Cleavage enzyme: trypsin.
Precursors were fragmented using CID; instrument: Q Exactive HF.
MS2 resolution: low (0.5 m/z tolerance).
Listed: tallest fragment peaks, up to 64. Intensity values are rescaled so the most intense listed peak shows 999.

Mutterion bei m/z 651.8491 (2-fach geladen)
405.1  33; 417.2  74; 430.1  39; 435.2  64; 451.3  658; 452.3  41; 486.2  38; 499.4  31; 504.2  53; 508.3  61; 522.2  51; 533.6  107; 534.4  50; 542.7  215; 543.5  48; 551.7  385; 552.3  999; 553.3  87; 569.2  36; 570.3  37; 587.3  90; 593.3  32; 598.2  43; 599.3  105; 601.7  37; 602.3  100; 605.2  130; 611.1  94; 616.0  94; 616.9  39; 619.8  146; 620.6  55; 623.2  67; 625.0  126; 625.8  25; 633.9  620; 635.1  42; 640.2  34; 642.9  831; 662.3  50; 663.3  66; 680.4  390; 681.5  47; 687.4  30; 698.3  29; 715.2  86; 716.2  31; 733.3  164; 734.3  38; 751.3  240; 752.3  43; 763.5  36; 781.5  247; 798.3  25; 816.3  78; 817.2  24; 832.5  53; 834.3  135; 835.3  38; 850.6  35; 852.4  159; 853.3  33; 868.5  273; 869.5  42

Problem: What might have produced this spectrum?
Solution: {"VTSM[+15.9949]STQTK[+304.2071]": 0.99}

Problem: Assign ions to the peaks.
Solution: 451.3 (y1+) | 552.3 (y2+) | 680.4 (y3+) | 781.5 (y4+) | 868.5 (y5+) | 551.7 (y7++) | 602.3 (y8++) | 435.2 (b4+) | 522.2 (b5+) | 623.2 (b6+) | 751.3 (b7+) | 852.4 (b8+) | 534.4 (y2-H2O+) | 763.5 (y4-H2O+) | 850.6 (y5-H2O+) | 417.2 (b4-H2O+) | 504.2 (b5-H2O+) | 605.2 (b6-H2O+) | 733.3 (b7-H2O+) | 834.3 (b8-H2O+) | 642.9 (parent-H2O++) | 452.3 (y1+ 13C) | 553.3 (y2+ 13C) | 681.5 (y3+ 13C) | 752.3 (b7+ 13C) | 853.3 (b8+ 13C) | 869.5 (y5+ 13C)

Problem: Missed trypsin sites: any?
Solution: No site was missed.